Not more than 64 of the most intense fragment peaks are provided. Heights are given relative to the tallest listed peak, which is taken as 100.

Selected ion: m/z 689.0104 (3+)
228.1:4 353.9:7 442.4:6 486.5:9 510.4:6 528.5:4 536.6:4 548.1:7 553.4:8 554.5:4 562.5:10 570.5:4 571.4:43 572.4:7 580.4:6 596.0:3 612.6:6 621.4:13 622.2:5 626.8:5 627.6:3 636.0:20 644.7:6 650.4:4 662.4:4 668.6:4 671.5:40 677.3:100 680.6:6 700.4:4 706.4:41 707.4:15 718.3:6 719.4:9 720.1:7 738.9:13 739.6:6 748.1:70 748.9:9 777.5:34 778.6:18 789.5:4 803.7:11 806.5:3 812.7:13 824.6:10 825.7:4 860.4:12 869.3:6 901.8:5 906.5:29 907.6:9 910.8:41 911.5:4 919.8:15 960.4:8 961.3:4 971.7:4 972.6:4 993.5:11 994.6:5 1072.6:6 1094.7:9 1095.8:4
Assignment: VQTLEGPVM(+15.99)TSEAPVSFEK 0.99
Formula: C90H145N21O32S
Theoretical neutral mass: 2064.0085 Da
Mass error: +0.4 ppm
Share of listed intensity explained: 58%
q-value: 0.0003
Ion assignments: y6^2+ 353.9, b4 442.4, b9^2+ 486.5, y4 510.4, b5-H2O 553.4, b5 or b11-H2O^2+ 571.4, b11^2+ 580.4, y11^2+ 621.4, b12-H2O^2+ 636.0, b13^2+ 680.6, y6 706.4, y13^2+ 719.4, y14-H2O^2+ 738.9, y14^2+ 748.1, y7 777.5, b8-H2O 806.5, y15^2+ 812.7, b8 824.6, b8 isotope 825.7, y8 906.5, y8 isotope 907.6, y17-H2O^2+ 910.8, y17^2+ 919.8, b18^2+ 960.4, b9 971.7, y9 993.5, y9 isotope 994.6, b10 1072.6, y10 1094.7, y10 isotope 1095.8

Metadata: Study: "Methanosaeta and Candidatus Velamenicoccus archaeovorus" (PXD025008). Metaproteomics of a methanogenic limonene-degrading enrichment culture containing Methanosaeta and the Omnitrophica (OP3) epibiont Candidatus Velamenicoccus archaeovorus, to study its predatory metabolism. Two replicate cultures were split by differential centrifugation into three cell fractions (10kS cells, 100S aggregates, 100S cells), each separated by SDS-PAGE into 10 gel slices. Sample conditions: run type: fraction series; organism: Methanosaeta and Candidatus Velamenicoccus archaeovorus (enrichment culture); material: cells; medium: methanogenic medium with limonene as carbon source; extract: 10 000 S pellet (10kS cells); fraction: gel slice 10. The protease here was trypsin. Acquisition details: instrument LTQ Orbitrap Velos, fragmentation CID. The fragment scans are low resolution (about ±0.5 m/z).